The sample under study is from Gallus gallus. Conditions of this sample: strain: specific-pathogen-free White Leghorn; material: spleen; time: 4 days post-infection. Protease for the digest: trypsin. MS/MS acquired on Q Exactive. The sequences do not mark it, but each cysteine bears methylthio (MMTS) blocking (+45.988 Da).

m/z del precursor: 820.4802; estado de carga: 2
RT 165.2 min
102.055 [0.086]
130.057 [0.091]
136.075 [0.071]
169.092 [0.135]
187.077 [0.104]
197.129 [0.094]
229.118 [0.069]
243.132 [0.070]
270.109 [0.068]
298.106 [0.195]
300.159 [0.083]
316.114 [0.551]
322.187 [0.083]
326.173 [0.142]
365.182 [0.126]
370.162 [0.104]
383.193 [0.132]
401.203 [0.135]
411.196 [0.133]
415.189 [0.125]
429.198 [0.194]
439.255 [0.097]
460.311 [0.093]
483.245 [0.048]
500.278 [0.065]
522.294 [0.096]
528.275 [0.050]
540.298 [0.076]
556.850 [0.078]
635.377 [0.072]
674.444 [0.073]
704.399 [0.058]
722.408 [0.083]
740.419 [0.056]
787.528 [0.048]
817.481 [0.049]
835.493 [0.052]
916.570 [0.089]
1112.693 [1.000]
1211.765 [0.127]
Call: EGEIVPVEITISLLK (99%)
PTMs: none | Elemental formula: C75H130N16O24 | Error: +0.9 ppm | Matched intensity: 62% | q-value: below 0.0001 | Order not fixed by the main ion series: E1-E3, P6-V7, T10-I11, S12-K15
Assignments: y10 (1112.69), b3 (316.11), b3-H2O (298.11), b4 (429.20), internal-PVE (326.17), a4 (401.20), y11 (1211.77), internal-EIVP (439.26), internal-VP (197.13), y4 (460.31), y8 (916.57), a1 (102.06), y10^2 (556.85), y6 (674.44), internal-EI (243.13), internal-VE (229.12), y7 (787.53)